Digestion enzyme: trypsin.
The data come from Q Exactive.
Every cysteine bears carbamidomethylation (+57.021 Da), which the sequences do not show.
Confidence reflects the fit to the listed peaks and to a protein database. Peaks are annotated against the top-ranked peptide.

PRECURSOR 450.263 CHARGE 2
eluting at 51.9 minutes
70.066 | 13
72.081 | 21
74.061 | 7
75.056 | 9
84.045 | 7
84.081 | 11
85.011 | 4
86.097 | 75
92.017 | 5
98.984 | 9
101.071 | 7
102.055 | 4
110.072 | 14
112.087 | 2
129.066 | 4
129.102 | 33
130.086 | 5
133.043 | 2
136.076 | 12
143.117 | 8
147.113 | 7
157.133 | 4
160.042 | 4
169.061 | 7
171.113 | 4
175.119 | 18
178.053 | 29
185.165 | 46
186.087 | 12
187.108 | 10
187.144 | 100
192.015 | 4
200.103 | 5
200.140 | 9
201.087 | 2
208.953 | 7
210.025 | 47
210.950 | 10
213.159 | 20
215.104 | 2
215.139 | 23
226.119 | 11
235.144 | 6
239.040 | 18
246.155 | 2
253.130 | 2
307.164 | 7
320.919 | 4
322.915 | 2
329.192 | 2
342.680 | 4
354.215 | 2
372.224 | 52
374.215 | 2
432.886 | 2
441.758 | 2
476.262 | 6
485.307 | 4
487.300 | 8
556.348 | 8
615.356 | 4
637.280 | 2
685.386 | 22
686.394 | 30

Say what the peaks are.
70.066: imm. P
74.061: a1
84.045: imm. E-H2O
84.081: imm. K-NH3
86.097: imm. L/I
101.071: imm. Q
102.055: imm. E
129.102: y1-H2O
130.086: y1-NH3
147.113: y1
187.144: a2
215.139: b2
354.215: y3-H2O
372.224: y3
485.307: y4
556.348: y5
685.386: y6

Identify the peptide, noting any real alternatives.
#1 TLEALPQK - confident, 99%